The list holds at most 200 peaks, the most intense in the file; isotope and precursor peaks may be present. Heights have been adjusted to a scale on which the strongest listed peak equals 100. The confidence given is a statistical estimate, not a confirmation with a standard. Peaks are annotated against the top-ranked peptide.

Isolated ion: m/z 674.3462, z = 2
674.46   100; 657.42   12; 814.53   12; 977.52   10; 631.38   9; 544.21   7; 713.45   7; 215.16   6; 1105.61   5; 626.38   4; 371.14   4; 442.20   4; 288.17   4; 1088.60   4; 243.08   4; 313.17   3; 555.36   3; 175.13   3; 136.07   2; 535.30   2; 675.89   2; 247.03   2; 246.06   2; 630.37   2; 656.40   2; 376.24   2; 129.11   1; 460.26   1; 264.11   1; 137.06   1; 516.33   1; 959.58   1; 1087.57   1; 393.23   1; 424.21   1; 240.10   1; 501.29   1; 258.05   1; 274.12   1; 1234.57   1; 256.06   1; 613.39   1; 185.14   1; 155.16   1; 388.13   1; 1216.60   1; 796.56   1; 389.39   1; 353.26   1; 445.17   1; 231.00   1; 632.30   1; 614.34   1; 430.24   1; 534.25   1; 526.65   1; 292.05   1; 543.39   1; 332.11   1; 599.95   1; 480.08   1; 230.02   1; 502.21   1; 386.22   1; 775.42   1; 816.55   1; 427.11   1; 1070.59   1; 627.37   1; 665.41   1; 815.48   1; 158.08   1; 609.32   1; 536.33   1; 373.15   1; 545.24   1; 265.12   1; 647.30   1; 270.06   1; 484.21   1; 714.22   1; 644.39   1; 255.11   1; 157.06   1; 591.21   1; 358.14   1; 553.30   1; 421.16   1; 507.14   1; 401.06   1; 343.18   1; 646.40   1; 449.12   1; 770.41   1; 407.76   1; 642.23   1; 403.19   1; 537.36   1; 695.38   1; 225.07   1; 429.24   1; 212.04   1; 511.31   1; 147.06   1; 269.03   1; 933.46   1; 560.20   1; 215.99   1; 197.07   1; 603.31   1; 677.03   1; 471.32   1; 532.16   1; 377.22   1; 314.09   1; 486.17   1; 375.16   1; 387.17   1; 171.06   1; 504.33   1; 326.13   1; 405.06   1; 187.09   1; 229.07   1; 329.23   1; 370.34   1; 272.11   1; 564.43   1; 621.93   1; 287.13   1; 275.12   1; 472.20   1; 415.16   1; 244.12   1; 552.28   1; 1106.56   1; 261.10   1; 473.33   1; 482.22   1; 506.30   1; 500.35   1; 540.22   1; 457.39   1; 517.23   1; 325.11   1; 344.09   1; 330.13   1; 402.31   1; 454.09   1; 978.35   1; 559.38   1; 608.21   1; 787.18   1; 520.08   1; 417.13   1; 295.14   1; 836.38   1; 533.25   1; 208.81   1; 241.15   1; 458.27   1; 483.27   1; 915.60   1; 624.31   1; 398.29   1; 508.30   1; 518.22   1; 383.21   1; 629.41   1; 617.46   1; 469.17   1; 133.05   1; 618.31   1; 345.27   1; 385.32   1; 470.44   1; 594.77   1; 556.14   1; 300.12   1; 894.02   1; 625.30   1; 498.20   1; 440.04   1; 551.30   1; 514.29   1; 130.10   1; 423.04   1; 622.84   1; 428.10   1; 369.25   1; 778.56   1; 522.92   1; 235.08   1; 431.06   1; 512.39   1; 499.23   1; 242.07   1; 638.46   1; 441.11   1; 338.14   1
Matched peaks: 155.16: y1, 256.06: y2, 313.17: y3, 442.20: y4, 555.36: y5, 626.38: y6, 713.45: y7, 814.53: y8, 977.52: y9, 1105.61: y10, 1234.57: y11, 243.08: b2, 371.14: b3, 534.25: b4, 424.21: y4-H2O, 695.38: y7-H2O, 959.58: y9-H2O, 1087.57: y10-H2O, 1216.60: y11-H2O, 516.33: b4-H2O, 775.42: b7-H2O, 215.16: a2, 343.18: a3, 506.30: a4, 136.07: imm. Y, 627.37: y6 M+1, 815.48: y8 M+1, 978.35: y9 M+1, 1106.56: y10 M+1
Best candidate: LEQYTSAIEGTK[Label:13C(6)15N(2)]
Assignment confidence: firm, 99%
Share of listed intensity explained: 25% | Bonds covered: 11 of 11 | Protein: Caldesmon (CALD1, Q05682) | Neutral mass: 1346.678 Da | Stretches of unproven order: none

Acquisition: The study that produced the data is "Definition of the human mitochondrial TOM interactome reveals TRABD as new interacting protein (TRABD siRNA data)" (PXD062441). Origin (species): Homo sapiens. Conditions of this sample: strain: HEK293 Flp-In T-REx; material: whole cell lysate; medium: SILAC DMEM high glucose with 10% dialyzed FBS; time: 72 h after siRNA transfection; silac mix: TRABD siRNA versus non-targeting siRNA. Protein cleavage by trypsin. How were the spectra acquired? On Orbitrap Ascend, using HCD. Fragments were measured at unit resolution, so match them within 0.5 m/z.